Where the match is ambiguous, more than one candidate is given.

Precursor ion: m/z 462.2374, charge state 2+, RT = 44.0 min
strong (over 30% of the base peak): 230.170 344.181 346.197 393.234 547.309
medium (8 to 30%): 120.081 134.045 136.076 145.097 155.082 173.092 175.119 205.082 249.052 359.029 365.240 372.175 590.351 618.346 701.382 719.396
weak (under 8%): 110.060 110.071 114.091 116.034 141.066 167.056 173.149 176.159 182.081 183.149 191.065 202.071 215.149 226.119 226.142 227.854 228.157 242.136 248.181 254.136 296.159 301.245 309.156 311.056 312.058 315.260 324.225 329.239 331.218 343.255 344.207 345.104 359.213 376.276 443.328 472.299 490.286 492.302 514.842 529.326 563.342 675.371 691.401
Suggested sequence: [TMT6plex]-YPGATAD (0.99)
Modified residues: a TMT 6/10/11-plex tag on the N-terminus | Calculated monoisotopic mass: 922.4599 Da | Precursor mass error: +0.4 ppm | Bond coverage: 6 of 6 | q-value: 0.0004 | Source protein: acetyl-CoA C-acyltransferase (Mtpbeta, O77466) | Protein positions: 463-469 | Protein's organism: Drosophila melanogaster | Precursor neutral mass: 922.460 Da
Fragment ions: 116.034: y1-H2O | 134.045: y1 | 136.076: imm. Y | 205.082: y2 | 226.119: int. PGA | 230.170: tag ion | 365.240: a1 | 393.234: b1 | 490.286: b2 | 547.309: b3 | 590.351: a4 | 618.346: b4 | 691.401: a5 | 701.382: b5-H2O | 719.396: b5

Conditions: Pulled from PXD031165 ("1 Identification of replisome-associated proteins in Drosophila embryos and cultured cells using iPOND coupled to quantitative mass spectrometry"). The sample is from Drosophila melanogaster. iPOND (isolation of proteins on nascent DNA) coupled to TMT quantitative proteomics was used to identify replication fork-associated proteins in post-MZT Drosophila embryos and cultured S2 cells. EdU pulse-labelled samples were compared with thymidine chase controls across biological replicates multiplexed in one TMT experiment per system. EdU pulse (about 10 min) or thymidine chase (30 min), formaldehyde fixation, click biotinylation, streptavidin capture; trypsin digestion, TMT10plex labelling, MudPIT LC-MS/MS on Exploris 480 (embryos) or Q Exactive HF (S2 cells), Proteome Discoverer search results. Conditions of this sample: extract: iPOND streptavidin pull-down of EdU-labelled nascent chromatin; multiplexed conditions: EdU pulse and thymidine chase replicates. Digestion enzyme: trypsin. The experiment used HCD for fragmentation.